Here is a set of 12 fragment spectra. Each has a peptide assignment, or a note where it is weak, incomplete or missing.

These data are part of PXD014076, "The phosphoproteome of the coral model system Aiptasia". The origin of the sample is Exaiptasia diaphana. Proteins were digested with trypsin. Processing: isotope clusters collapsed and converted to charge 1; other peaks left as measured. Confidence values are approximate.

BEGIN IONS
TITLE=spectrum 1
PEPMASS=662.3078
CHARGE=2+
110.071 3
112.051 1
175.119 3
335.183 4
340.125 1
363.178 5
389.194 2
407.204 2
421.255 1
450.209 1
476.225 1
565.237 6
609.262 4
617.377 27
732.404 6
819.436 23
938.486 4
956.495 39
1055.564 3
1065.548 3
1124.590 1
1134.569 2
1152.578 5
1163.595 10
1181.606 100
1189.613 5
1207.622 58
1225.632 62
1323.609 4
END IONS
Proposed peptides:
1) TS[+79.9663]VHSDPVFVR (55%)
2) T[+79.9663]SVHSDPVFVR (45%)
The site of the modification is ambiguous.
Fragment ions for the leading candidate: 175.119 (y(1)); 421.255 (y(3)); 617.377 (y(5)); 732.404 (y(6)); 819.436 (y(7)); 956.495 (y(8)); 1055.564 (y(9)); 938.486 (y(8)-H2O); 1124.590 (y(10)-H3PO4); 407.204 (b(4)-H3PO4); 609.262 (b(6)-H3PO4); 340.125 (a(3)); 1323.609 (prec); 110.071 (imm H)

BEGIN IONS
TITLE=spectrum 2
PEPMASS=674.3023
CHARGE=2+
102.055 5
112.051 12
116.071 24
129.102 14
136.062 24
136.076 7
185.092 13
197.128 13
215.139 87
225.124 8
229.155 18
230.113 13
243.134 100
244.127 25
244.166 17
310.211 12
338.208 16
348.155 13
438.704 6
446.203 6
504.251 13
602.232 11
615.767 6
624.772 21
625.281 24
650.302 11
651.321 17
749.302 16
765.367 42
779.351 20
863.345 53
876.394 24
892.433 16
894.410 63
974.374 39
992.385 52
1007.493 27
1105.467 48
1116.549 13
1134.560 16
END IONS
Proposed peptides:
1) ELIENFRYS[+79.9663]P (99%)
Elemental formula: C58H87N14O21P | Calculated mass: 1346.5908 Da | Intensity explained: 70% | From protein: Uncharacterized protein (A0A913YVT8) | Organism: Exaiptasia diaphana
Fragment ions: 116.071 (y(1)); 602.232 (y(4)); 749.302 (y(5)); 863.345 (y(6)); 992.385 (y(7)); 1105.467 (y(8)); 243.134 (b(2)); 185.092 (y(2)-H3PO4); 348.155 (y(3)-H3PO4); 504.251 (y(4)-H3PO4); 651.321 (y(5)-H3PO4); 765.367 (y(6)-H3PO4); 894.410 (y(7)-H3PO4); 974.374 (y(7)-H2O); 1007.493 (y(8)-H3PO4); 225.124 (b(2)-H2O); 338.208 (b(3)-H2O); 1134.560 (b(9)-H3PO4); 102.055 (a(1)); 215.139 (a(2)); 136.076 (imm Y)

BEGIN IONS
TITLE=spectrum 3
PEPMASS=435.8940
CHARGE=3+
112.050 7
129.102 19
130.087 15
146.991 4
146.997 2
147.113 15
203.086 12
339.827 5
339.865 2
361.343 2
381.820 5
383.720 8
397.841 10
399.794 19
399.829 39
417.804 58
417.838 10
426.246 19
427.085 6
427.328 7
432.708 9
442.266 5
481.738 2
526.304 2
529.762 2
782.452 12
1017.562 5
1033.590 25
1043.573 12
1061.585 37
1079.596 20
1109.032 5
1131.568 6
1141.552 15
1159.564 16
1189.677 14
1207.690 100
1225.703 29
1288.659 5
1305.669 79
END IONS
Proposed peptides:
1) S[+79.9663]RSLPSRPPTK (70%)
2) SRS[+79.9663]LPSRPPTK (20%)
The site of the modification is ambiguous.
From protein: PDZ domain-containing protein (A0A913X8C2) | Organism: Exaiptasia diaphana
Fragment ions for the leading candidate: 147.113 (y(1)); 442.266 (y(4)); 782.452 (y(7)); 432.708 (b(7)²⁺); 529.762 (b(9)²⁺); 1159.564 (b(10)); 129.102 (y(1)-H2O); 130.087 (y(1)-NH3); 426.246 (b(4)-H3PO4); 383.720 (b(7)-H3PO4²⁺); 1061.585 (b(10)-H3PO4); 1141.552 (b(10)-H2O); 1131.568 (a(10)); 1305.669 (prec)

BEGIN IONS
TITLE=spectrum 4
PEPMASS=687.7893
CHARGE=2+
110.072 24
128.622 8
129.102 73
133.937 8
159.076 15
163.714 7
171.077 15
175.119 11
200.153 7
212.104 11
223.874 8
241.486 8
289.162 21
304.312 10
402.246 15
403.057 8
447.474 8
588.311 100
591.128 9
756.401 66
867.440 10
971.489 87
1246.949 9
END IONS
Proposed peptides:
1) TGM[+15.9949]SQS[+79.9663]VGELGGR (99%)
Elemental formula: C50H88N17O24PS | Calculated mass: 1373.5646 Da | Intensity explained: 59%
Fragment ions: 175.119 (y(1)); 289.162 (y(3)); 402.246 (y(4)); 588.311 (y(6)); 159.076 (b(2)); 756.401 (y(8)-H3PO4); 971.489 (y(10)-H3PO4)

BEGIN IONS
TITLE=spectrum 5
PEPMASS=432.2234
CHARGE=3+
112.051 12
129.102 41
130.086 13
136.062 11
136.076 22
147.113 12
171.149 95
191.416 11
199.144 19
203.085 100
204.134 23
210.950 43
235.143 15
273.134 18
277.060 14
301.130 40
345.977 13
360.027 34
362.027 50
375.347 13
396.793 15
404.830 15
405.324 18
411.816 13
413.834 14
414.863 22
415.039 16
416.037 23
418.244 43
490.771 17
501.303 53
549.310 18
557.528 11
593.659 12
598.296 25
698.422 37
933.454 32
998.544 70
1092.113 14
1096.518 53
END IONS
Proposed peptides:
1) VVYHKS[+79.9663]PSLGK (99%)
Elemental formula: C56H92N15O18P | Calculated mass: 1293.6482 Da | Intensity explained: 55% | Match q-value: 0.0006
Fragment ions: 147.113 (y(1)); 204.134 (y(2)); 501.303 (y(5)); 933.454 (y(8)); 1096.518 (y(9)); 598.296 (y(10)²⁺); 199.144 (b(2)); 129.102 (y(1)-H2O); 130.086 (y(1)-NH3); 698.422 (y(7)-H3PO4); 418.244 (y(8)-H3PO4²⁺); 998.544 (y(9)-H3PO4); 549.310 (y(10)-H3PO4²⁺); 171.149 (a(2)); 273.134 (internal YH-CO); 301.130 (internal YH); 136.076 (imm Y)

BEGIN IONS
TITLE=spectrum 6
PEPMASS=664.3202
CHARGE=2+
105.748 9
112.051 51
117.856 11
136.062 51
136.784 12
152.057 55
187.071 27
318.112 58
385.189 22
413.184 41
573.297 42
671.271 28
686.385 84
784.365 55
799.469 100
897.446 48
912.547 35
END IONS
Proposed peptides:
1) EGMILLSELS[+79.9663]R (50%)
2) EGMILLS[+79.9663]ELSR (45%)
The site of the modification is ambiguous.
From protein: Eukaryotic translation initiation factor 2 subunit 1 (A0A913WTE2) | Organism: Exaiptasia diaphana
Fragment ions for the leading candidate: 671.271 (y(5)); 784.365 (y(6)); 897.446 (y(7)); 187.071 (b(2)); 318.112 (b(3)); 573.297 (y(5)-H3PO4); 686.385 (y(6)-H3PO4); 799.469 (y(7)-H3PO4); 912.547 (y(8)-H3PO4); 413.184 (b(4)-H2O)

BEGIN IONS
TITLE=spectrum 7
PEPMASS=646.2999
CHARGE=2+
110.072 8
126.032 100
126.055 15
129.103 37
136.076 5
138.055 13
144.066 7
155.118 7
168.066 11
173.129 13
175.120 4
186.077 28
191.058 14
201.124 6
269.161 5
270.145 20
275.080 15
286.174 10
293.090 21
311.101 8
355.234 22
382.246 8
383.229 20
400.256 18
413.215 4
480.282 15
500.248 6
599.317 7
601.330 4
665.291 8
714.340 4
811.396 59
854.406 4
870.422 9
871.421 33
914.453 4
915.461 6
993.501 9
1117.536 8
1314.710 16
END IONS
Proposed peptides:
1) SLS[+79.9663]LPDVSHEK (90%)
2) S[+79.9663]LSLPDVSHEK (10%)
The site of the modification is ambiguous.
Elemental formula: C52H87N14O22P | Calculated mass: 1290.5857 Da | Intensity explained: 35% | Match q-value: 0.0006 | From protein: Ras association domain-containing protein 1-like (A0A913XZL1) | Organism: Exaiptasia diaphana
Fragment ions for the leading candidate: 413.215 (y(3)); 500.248 (y(4)); 599.317 (y(5)); 714.340 (y(6)); 811.396 (y(7)); 201.124 (b(2)); 129.103 (y(1)-H2O); 993.501 (y(9)-H3PO4); 270.145 (b(3)-H3PO4); 383.229 (b(4)-H3PO4); 480.282 (b(5)-H3PO4); 173.129 (a(2)); 665.291 (internal PDVSHE); 110.072 (imm H)

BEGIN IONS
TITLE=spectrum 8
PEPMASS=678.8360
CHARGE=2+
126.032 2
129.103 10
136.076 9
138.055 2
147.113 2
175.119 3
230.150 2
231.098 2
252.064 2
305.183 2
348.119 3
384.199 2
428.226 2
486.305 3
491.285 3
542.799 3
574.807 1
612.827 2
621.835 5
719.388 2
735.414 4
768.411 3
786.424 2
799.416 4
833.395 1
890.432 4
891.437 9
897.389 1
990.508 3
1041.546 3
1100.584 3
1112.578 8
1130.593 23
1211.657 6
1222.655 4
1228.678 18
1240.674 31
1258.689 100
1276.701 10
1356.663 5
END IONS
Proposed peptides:
1) RASS[+79.9663]LRDSVSAK (55%)
2) RAS[+79.9663]SLRDSVSAK (25%)
3) RASSLRDS[+79.9663]VSAK (10%)
The site of the modification is ambiguous.
From protein: 40S ribosomal protein S6 (A0A913XHB6) | Organism: Exaiptasia diaphana
Fragment ions for the leading candidate: 147.113 (y(1)); 305.183 (y(3)); 491.285 (y(5)); 129.103 (y(1)-H2O); 384.199 (b(4)-H3PO4); 768.411 (b(7)-H3PO4); 428.226 (b(8)-H3PO4²⁺); 1041.546 (b(10)-H3PO4); 1112.578 (b(11)-H3PO4); 1356.663 (prec)

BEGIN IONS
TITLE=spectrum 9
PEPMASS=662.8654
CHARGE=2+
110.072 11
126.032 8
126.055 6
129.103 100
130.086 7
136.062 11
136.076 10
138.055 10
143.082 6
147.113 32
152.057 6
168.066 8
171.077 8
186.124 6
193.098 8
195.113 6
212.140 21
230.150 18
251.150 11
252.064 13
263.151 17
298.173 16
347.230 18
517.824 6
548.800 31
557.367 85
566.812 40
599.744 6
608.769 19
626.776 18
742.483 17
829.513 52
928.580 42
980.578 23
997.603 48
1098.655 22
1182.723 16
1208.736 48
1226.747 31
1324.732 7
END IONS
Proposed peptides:
1) KTS[+79.9663]VSGKPLSLK (99%)
Elemental formula: C55H102N15O20P | Calculated mass: 1323.7163 Da | Intensity explained: 55% | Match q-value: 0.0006
Fragment ions: 147.113 (y(1)); 347.230 (y(3)); 557.367 (y(5)); 742.483 (y(7)); 829.513 (y(8)); 928.580 (y(9)); 230.150 (b(2)); 129.103 (y(1)-H2O); 130.086 (y(1)-NH3); 997.603 (y(10)-H3PO4); 1098.655 (y(11)-H3PO4); 212.140 (b(2)-H2O); 1324.732 (prec); 186.124 (internal GK)

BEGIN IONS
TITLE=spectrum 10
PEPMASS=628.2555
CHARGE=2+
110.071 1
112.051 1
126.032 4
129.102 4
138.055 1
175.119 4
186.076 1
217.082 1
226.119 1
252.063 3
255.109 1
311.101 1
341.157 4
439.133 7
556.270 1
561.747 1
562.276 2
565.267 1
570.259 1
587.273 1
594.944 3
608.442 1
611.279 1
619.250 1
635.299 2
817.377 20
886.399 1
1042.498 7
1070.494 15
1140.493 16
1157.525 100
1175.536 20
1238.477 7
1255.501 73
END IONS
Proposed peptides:
1) DRS[+79.9663]PMGGHYR (90%)
Elemental formula: C48H75N18O18PS | Calculated mass: 1254.4965 Da | Intensity explained: 44% | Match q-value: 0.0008 | From protein: RRM domain-containing protein (A0A913YQP8) | Organism: Exaiptasia diaphana
Fragment ions: 175.119 (y(1)); 817.377 (y(7)); 1140.493 (y(9)); 439.133 (b(3)); 886.399 (y(8)-H3PO4); 1042.498 (y(9)-H3PO4); 561.747 (y(9)-H2O²⁺); 255.109 (b(2)-NH3); 341.157 (b(3)-H3PO4); 619.250 (prec-H2O²⁺); 1255.501 (prec); 110.071 (imm H)

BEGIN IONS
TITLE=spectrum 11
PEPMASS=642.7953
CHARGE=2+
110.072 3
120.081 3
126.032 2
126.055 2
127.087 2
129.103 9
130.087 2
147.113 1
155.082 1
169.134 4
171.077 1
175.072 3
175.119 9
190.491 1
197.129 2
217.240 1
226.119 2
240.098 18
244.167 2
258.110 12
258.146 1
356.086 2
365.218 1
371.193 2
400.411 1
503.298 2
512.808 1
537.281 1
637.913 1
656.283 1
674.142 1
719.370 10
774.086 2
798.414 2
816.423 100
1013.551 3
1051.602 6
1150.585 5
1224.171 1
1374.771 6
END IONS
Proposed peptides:
1) SST[+79.9663]LPSEQLSR (80%)
2) SS[+79.9663]TLPSEQLSR (10%)
3) S[+79.9663]STLPSEQLSR (10%)
The site of the modification is ambiguous.
From protein: HTH La-type RNA-binding domain-containing protein (A0A913XTX8) | Organism: Exaiptasia diaphana
Fragment ions for the leading candidate: 175.119 (y(1)); 503.298 (y(4)); 719.370 (y(6)); 816.423 (y(7)); 175.072 (b(2)); 356.086 (b(3)); 798.414 (y(7)-H2O); 258.110 (b(3)-H3PO4); 371.193 (b(4)-H3PO4)

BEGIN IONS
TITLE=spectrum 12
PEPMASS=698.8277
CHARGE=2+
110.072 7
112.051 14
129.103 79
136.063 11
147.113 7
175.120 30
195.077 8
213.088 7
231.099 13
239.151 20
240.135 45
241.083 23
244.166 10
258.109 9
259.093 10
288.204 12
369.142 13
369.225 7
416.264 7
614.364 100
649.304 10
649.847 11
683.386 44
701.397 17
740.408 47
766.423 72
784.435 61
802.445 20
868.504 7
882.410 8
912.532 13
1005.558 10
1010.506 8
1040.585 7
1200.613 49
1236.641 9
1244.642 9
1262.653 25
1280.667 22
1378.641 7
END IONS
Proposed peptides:
1) EEQKTS[+79.9663]PTQLR (80%)
2) EEQKT[+79.9663]SPTQLR (15%)
The site of the modification is ambiguous.
From protein: SH3 domain-containing protein (A0A913WQF3) | Organism: Exaiptasia diaphana
Fragment ions for the leading candidate: 175.120 (y(1)); 288.204 (y(2)); 416.264 (y(3)); 614.364 (y(5)); 882.410 (y(7)); 1010.506 (y(8)); 259.093 (b(2)); 683.386 (y(6)-H3PO4); 784.435 (y(7)-H3PO4); 912.532 (y(8)-H3PO4); 1040.585 (y(9)-H3PO4); 241.083 (b(2)-H2O); 369.142 (b(3)-H2O); 231.099 (a(2)); 649.847 (prec-H3PO4²⁺); 258.109 (internal EQ)